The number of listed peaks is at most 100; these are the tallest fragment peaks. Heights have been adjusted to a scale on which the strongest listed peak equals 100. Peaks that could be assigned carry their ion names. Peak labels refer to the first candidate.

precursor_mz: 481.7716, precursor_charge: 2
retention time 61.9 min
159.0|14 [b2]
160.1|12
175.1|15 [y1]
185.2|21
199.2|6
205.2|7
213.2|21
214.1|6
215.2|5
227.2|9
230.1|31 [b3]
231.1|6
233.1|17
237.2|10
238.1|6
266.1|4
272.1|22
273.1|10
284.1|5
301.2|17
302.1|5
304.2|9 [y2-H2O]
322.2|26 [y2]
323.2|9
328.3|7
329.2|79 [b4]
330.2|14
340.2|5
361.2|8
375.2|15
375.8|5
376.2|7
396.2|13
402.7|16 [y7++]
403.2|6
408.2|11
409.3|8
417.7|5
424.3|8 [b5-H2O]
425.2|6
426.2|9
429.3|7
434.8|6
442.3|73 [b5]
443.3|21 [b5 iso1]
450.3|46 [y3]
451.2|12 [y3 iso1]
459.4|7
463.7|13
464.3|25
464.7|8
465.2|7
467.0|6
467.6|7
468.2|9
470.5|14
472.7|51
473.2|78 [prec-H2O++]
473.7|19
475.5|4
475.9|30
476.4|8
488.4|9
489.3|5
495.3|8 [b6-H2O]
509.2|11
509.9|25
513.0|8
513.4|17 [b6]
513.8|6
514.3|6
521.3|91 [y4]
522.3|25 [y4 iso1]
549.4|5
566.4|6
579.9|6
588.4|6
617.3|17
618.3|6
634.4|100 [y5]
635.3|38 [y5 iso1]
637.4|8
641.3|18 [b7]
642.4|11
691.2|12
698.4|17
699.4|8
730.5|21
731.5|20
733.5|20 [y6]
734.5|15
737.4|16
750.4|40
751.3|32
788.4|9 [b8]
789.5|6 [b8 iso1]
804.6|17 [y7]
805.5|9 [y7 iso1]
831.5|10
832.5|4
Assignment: SAAVLAQFR
Probability correct: 99%
Modified residues: none
Chemical formula: C43H71N13O12
Monoisotopic mass: 961.5345 Da
Explained intensity: 48%
Cleavages seen: 7 of 8
Source protein: methylcrotonoyl-CoA carboxylase (AB1Y20_011633, A0AB34IHL8)
Residues: 73-81
Taxon: Prymnesium parvum
Observed mass: 961.529 Da
Order taken from the database: S1-A2

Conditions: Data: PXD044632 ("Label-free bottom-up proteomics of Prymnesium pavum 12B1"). Species sampled: Prymnesium parvum. The sample: strain: 12B1; material: lyophilized cell pellet; extract: tryptic peptides (urea/SDS lysate). Proteins were subjected to digestion with trypsin. Tandem mass spectra were obtained on Orbitrap Fusion by means of CID fragmentation. Low-resolution MS/MS; allow 0.5 m/z on fragment masses.